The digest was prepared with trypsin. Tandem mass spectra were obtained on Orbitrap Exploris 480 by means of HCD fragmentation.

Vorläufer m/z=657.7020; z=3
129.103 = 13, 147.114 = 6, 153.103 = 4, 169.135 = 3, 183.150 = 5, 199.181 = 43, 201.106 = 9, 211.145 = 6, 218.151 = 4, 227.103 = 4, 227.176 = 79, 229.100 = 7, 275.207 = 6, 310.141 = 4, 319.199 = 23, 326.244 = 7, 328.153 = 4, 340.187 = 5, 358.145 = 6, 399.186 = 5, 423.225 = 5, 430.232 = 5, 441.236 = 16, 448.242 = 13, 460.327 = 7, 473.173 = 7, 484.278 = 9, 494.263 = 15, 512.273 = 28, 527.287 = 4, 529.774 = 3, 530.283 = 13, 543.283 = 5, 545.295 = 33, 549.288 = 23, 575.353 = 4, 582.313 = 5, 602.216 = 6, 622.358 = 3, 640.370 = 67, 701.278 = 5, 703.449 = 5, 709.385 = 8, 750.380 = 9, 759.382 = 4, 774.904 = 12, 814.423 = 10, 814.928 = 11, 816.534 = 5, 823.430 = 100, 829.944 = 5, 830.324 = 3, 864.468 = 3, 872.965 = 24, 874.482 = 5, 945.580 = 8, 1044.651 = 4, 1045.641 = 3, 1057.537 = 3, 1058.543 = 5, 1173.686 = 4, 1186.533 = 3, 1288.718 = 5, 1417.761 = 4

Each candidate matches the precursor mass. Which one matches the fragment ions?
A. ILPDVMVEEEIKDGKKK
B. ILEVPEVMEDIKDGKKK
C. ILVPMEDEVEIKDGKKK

C, i.e. ILVPMEDEVEIKDGKKK. How many b and y ions match? 9 for A, 8 for B and 17 for C.

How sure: high
Fragment annotation: 129.103: y1-H2O, 147.114: y1, 199.181: a2, 201.106: int. PM-CO, 227.176: b2, 229.100: int. PM, 275.207: y2, 326.244: b3, 358.145: int. PME, 460.327: y4, 473.173: int. PMED, 549.288: y14³⁺, 575.353: y5, 582.313: y15³⁺, 602.216: int. PMEDE, 703.449: y6, 709.385: y12²⁺, 774.904: y13²⁺, 814.423: y14-H2O²⁺, 814.928: y14-H2O²⁺ M+1, 816.534: y7, 823.430: y14²⁺, 872.965: y15²⁺, 945.580: y8, 1044.651: y9, 1173.686: y10, 1288.718: y11, 1417.761: y12